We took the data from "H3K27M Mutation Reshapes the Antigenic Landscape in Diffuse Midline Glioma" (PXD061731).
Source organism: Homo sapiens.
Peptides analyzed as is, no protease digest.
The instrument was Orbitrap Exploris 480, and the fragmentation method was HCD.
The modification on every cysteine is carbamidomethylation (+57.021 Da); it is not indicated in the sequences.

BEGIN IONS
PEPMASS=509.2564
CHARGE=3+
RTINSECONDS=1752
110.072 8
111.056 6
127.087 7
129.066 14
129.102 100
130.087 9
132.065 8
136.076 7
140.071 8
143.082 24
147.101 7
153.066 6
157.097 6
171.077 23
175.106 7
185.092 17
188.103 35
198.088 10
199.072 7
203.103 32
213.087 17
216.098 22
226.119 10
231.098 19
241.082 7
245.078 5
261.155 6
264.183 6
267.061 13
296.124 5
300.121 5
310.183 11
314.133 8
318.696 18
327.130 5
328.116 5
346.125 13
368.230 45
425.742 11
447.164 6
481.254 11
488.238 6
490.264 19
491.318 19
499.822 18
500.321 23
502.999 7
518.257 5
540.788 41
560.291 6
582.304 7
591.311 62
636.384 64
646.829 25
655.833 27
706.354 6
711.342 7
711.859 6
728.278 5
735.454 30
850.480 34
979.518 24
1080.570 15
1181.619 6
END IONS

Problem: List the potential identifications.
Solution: {"NTETTEDVKGRIY": "99%"}

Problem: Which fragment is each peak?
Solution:
| m/z | ion |
|---|---|
| 636.384 | y5 |
| 591.311 | y10++ |
| 368.230 | y6++ |
| 540.788 | y9++ |
| 188.103 | a2 |
| 850.480 | y7 |
| 203.103 | int TT |
| 735.454 | y6 |
| 655.833 | y11++ |
| 646.829 | y11-H2O++ |
| 979.518 | y8 |
| 216.098 | b2 |
| 490.264 | y8++ |
| 231.098 | int TE |
| 318.696 | y5++ |
| 185.092 | int TT-H2O |
| 213.087 | int TE-H2O |
| 1080.570 | y9 |
| 346.125 | int TED |
| 425.742 | y7++ |
| 310.183 | y5-NH3++ |
| 198.088 | b2-H2O |
| 582.304 | y10-H2O++ |
| 199.072 | b2-NH3 |
| 175.106 | int TT-CO |
| 136.076 | Y immonium |
| 1181.619 | y10 |
| 706.354 | y12++ |
| 327.130 | b3-H2O |
| 328.116 | b3-NH3 |
| 245.078 | int ED |

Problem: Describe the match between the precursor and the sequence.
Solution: Computed m/z 509.2546, giving +3.5 ppm error.

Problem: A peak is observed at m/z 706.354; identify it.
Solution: m/z 706.354 represents y12++, namely the last 12 residues (TETTEDVKGRIY), charge 2+.